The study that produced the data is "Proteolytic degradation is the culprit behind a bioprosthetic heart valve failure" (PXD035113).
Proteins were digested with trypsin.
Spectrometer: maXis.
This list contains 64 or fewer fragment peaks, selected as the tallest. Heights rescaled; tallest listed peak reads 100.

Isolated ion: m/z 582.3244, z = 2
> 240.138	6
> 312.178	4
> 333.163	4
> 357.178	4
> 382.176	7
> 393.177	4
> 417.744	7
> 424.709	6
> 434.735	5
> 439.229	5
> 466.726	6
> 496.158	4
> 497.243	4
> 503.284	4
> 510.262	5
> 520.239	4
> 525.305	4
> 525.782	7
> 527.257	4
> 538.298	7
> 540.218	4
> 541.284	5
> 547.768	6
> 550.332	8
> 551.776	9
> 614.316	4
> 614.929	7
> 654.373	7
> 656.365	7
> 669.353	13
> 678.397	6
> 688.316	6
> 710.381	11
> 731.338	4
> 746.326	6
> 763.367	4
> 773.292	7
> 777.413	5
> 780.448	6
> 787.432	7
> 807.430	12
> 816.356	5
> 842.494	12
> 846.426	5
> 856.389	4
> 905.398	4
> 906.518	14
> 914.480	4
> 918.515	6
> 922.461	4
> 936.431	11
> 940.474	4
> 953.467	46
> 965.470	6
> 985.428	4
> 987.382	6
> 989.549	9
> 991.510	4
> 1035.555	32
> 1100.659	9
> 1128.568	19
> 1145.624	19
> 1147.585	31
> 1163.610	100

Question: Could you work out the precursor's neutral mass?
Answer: The m/z less the proton mass (1.00728), all multiplied by 2, is 1162.634 Da.

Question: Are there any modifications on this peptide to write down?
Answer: Negative.

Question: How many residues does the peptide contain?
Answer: A total of 9 residues.

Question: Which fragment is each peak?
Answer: 550.332: y4, 678.397: y5, 807.430: y6, 906.518: y7, 1035.555: y8, 614.316: b5, 989.549: b8, 240.138: b2-18

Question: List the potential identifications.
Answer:
1. KEVEQVYLR (confidence 99%)

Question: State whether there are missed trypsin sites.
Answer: The chain stayed uncut after K1, which makes 1.

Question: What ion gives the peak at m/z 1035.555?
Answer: Peak m/z 1035.555 -> y8: the last 8 residues (EVEQVYLR), charge 1+.